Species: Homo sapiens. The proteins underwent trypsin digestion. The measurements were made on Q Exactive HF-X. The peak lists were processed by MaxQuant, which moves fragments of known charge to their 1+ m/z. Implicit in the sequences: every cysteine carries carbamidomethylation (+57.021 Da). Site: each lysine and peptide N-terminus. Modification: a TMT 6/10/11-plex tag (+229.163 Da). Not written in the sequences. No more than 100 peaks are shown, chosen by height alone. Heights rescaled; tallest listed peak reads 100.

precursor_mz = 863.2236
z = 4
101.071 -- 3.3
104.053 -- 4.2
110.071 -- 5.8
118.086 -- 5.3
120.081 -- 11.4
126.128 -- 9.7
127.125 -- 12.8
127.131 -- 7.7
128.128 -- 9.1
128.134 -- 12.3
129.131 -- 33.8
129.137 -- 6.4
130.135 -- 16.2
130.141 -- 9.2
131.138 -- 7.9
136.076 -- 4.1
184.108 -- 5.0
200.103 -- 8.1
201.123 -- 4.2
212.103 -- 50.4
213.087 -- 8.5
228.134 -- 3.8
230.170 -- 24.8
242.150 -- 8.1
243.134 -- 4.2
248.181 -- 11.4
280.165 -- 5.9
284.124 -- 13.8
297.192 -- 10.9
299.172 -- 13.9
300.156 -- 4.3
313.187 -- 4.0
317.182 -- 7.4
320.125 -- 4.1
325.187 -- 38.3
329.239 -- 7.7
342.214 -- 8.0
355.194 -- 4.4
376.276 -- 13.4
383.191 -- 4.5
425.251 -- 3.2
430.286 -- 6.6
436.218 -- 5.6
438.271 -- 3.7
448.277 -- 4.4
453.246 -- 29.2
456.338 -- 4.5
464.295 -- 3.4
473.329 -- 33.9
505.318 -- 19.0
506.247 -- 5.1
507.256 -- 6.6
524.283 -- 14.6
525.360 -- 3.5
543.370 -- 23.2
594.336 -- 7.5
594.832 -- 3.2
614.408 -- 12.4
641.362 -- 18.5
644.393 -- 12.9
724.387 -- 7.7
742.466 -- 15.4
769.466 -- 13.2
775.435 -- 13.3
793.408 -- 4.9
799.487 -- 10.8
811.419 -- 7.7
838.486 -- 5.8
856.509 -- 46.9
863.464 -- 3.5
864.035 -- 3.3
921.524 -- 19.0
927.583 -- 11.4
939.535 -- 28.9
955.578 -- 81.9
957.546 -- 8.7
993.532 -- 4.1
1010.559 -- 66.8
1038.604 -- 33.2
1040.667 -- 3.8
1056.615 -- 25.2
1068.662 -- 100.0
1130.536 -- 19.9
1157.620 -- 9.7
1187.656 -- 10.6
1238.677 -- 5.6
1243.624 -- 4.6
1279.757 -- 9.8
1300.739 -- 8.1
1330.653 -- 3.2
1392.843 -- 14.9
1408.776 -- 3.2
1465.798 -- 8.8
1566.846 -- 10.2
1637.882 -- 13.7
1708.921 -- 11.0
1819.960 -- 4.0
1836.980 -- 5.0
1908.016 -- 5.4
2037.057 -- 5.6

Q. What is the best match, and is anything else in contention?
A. LISPESTVMLLEAQAATGGIIDPHRN[+0.9840]EK
Posterior probability: 0.95

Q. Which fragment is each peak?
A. 376.276 y1 | 505.318 y2 | 1010.559 y6 | 1238.677 y8 | 1408.776 y10 | 1465.798 y11 | 1566.846 y12 | 1637.882 y13 | 1708.921 y14 | 1836.980 y15 | 1908.016 y16 | 2037.057 y17 | 456.338 b2 | 543.370 b3 | 769.466 b5 | 957.546 b7 | 1056.615 b8 | 1187.656 b9 | 1300.739 b10 | 993.532 y6-NH3 | 1819.960 y15-NH3 | 525.360 b3-H2O | 838.486 b6-H2O | 939.535 b7-H2O | 1038.604 b8-H2O | 228.134 int GGI | 506.247 int DPHR | 101.071 imm(Q) | 104.053 imm(M) | 110.071 imm(H) | 230.170 whole tag | 126.128 reporter | 127.125 reporter | 127.131 reporter | 128.128 reporter | 128.134 reporter | 129.131 reporter | 129.137 reporter | 130.135 reporter | 130.141 reporter | 131.138 reporter